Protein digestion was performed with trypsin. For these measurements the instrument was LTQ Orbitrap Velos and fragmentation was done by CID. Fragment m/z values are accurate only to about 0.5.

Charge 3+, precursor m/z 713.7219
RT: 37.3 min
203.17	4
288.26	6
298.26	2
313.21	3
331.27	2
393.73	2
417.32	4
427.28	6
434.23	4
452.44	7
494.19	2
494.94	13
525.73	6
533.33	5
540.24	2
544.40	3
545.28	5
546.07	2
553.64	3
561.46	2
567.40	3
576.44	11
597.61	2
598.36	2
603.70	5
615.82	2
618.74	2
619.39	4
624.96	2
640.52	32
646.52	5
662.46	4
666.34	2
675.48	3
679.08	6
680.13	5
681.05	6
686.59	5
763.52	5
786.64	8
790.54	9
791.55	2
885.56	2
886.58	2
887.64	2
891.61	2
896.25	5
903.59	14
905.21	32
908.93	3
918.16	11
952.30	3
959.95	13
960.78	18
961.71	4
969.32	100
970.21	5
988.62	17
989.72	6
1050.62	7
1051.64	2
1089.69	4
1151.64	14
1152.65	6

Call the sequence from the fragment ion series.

The precursor at m/z 713.7219 with charge 3+ has a neutral mass of 2138.144 Da.

For the y series, read from the C-terminus and start from water plus a proton (19.018):
y2 203.17: +184.15 = a gap (could be A + L/I, or P + S, in either order)
y3 331.27: +128.10 = Q
y4 763.52: +432.25 = K(+304.21)
y5 891.61: +128.09 = Q
y6 988.62: +97.01 = P
y7 1089.69: +101.07 = T
Gap from the last y ion to MH+: 1049.46 = an unread stretch

Start at 1.007 (a proton) and follow the b series from the N-terminus:
b1 434.23: +433.22 = E with the terminal +304.21
b2 533.33: +99.10 = V
b3 662.46: +129.13 = E
b4 790.54: +128.08 = Q
b5 903.59: +113.05 = L/I
b6 1050.62: +147.03 = a gap consistent with F, or M(+15.99)
b7 1151.64: +101.02 = T

Partial sequence: [+304.2054]-EVEQL[147.03 Da]TPQK[+304.2054]Q[184.15 Da]. I and L are not distinguished.

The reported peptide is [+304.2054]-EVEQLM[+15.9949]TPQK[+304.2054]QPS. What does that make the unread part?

M[+15.9949] weighs 147.035, for the gap of 147.03.
PS weighs 184.085, for the gap of 184.15.
Whole peptide: calculated 2138.150 Da, measured 2138.144.

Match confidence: firm, 99%
Peak assignments: y2 at 203.17, y3-H2O at 313.21, y3 at 331.27, b1 at 434.23, y6²⁺ at 494.94, b2 at 533.33, y7²⁺ at 545.28, b7-H2O²⁺ at 567.40, b7²⁺ at 576.44, b3 at 662.46, y9²⁺ at 675.48, y4 at 763.52, b4 at 790.54, b4 13C at 791.55, b5-NH3 at 886.58, y5 at 891.61, b5 at 903.59, b10²⁺ at 905.21, b11-H2O²⁺ at 959.95, b11²⁺ at 969.32, y6 at 988.62, y6 13C at 989.72, b6 at 1050.62, b6 13C at 1051.64, y7 at 1089.69, b7 at 1151.64, b7 13C at 1152.65